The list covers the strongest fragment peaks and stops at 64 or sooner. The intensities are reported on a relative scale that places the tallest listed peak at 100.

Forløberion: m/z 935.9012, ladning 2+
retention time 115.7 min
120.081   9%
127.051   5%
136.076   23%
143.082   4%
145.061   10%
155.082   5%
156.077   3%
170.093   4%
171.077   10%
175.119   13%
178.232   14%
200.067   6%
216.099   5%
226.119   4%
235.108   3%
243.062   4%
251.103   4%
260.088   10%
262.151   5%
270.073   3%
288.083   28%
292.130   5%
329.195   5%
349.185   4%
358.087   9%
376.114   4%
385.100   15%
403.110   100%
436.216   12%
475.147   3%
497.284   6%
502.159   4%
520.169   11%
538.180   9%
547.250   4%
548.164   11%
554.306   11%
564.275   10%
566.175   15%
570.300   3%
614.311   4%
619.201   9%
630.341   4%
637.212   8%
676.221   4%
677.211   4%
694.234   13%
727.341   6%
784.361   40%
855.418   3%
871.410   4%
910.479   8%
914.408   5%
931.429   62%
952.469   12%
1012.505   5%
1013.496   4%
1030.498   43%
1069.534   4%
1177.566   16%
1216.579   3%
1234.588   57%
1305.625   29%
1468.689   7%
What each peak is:
m/z 175.119: y1 +R
m/z 262.151: y2 +S
m/z 349.185: y3 +S
m/z 436.216: y4 +S
m/z 564.275: y5 +Q
m/z 727.341: y6 +Y
m/z 784.361: y7 +G
m/z 931.429: y8 +F
m/z 1030.498: y9 +V
m/z 1177.566: y10 +F
m/z 1234.588: y11 +G
m/z 1305.625: y12 +A
m/z 1468.689: y13 +Y
m/z 288.083: b2 +(cam)-DD
m/z 403.110: b3 +D
m/z 566.175: b4 +Y
m/z 637.212: b5 +A
m/z 694.234: b6 +G
m/z 547.250: y5-NH3
m/z 914.408: y8-NH3
m/z 1216.579: y11-H2O
m/z 270.073: b2-H2O
m/z 385.100: b3-H2O
m/z 548.164: b4-H2O
m/z 619.201: b5-H2O
m/z 676.221: b6-H2O
m/z 145.061: a1
m/z 260.088: a2
m/z 538.180: a4
m/z 216.099: int QS
m/z 235.108: int YA
m/z 292.130: int YQ
m/z 120.081: immonium F
m/z 136.076: immonium Y
Sequence: (cam)-DDDYAGFVFGYQSSSR - toss-up; DD(cam)DYAGFVFGYQSSSR - long shot; D(cam)DDYAGFVFGYQSSSR - long shot
Measured neutral mass: 1869.788 Da

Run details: The sample was obtained from Homo sapiens. Peptides were produced with trypsin as the protease. The instrument was Orbitrap Fusion Lumos, and the fragmentation method was HCD.